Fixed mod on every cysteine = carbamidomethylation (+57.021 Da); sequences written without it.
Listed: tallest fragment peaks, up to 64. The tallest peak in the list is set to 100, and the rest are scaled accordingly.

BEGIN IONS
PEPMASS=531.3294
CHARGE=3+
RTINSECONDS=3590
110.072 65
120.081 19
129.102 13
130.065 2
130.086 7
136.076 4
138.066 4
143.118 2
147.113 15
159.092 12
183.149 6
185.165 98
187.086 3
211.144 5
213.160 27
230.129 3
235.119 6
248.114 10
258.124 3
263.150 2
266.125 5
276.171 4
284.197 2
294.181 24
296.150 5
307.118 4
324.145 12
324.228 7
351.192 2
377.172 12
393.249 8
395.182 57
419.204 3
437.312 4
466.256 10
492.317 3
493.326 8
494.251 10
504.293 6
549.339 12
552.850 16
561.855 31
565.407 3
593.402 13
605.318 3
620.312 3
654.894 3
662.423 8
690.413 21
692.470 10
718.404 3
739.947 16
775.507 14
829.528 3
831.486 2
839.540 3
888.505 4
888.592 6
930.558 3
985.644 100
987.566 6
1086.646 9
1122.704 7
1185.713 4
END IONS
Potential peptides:
1. IVAWHPILLGVVFK: confident, 99%
Mods: none
Molecular formula: C81H126N18O15
Calculated mass: 1590.9650 Da
Precursor mass error: +0.9 ppm
Bonds covered: 13 of 13
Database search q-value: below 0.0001
Protein: 2-hydroxychromene-2-carboxylate isomerase (H16_A0173, Q0KF96)
Protein positions: 33-46
Residues whose order the peaks leave open: none
Identified fragments: 110.072 is imm H, 120.081 is imm F, 129.102 is y1-H2O, 130.086 is y1-NH3, 147.113 is y1, 159.092 is imm W, 183.149 is internal-PI-CO, 185.165 is a2, 211.144 is internal-PI, 213.160 is b2, 230.129 is internal-AW-CO, 235.119 is internal-HP, 258.124 is internal-AW, 276.171 is y2-H2O, 284.197 is b3, 294.181 is y2, 296.150 is internal-WH-CO, 324.145 is internal-WH, 324.228 is internal-PIL, 393.249 is y3, 395.182 is internal-AWH, 437.312 is internal-PILL, 492.317 is y4, 493.326 is y9 2+, 494.251 is internal-VAWH, 549.339 is y5, 561.855 is y10 2+, 593.402 is internal-PILLGV, 654.894 is y11 2+, 662.423 is y6, 690.413 is y12 2+, 739.947 is y13 2+, 775.507 is y7, 888.592 is y8, 930.558 is b8, 985.644 is y9, 1122.704 is y10

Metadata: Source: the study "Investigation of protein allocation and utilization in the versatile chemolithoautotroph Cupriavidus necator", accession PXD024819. The analysed material came from Cupriavidus necator H16. Conditions of this sample: strain: H16 (DSM 428); genome: GCA_000009285.2; material: whole cells; setting: chemostat steady state; medium: minimal medium, ammonium limitation (fructose carbon source); dilution rate: 0.20 per hour. The proteins were cleaved with trypsin. Instrument: Q Exactive HF; fragmentation: HCD.